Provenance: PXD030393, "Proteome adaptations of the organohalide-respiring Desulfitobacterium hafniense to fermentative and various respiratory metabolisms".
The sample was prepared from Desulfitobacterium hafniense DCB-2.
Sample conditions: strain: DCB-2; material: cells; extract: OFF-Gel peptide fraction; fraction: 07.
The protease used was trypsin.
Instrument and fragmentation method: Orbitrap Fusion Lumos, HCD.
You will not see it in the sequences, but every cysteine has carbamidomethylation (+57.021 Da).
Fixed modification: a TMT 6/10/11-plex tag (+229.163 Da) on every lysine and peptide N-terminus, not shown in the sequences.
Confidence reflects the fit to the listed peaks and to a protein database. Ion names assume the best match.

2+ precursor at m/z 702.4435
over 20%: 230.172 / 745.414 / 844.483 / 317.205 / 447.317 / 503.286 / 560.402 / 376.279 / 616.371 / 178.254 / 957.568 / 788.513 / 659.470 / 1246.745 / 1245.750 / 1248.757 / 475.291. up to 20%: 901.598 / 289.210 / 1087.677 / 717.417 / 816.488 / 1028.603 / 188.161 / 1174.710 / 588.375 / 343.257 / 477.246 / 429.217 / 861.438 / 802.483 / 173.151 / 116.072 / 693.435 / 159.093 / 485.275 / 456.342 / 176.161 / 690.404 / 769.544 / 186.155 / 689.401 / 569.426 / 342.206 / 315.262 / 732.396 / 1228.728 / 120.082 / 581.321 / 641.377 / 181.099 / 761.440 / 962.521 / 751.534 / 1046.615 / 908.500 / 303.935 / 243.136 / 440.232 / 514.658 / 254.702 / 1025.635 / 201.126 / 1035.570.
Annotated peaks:
ion	m/z
immonium W	159.093
tag ion	230.172
int. LE	243.136
a1	289.210
b1	317.205
int. LEV	342.206
y1	376.279
int. WLE	429.217
y2	447.317
a2	475.291
b2-H2O	485.275
b2	503.286
y3	560.402
a3	588.375
b3	616.371
y4	659.470
prec-H2O++	693.435
a4	717.417
b4	745.414
y5	788.513
a5	816.488
b5	844.483
y6	901.598
b6	957.568
b7	1028.603
y7	1087.677
Top candidate: SWLEVIAK
Assignment confidence: 0.99
Mods: only the fixed ones | Molecular formula: C61[13C]8H112N12[15N]2O16 | Backbone bonds with an ion: 7 of 7 | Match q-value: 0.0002 | Species: Desulfitobacterium hafniense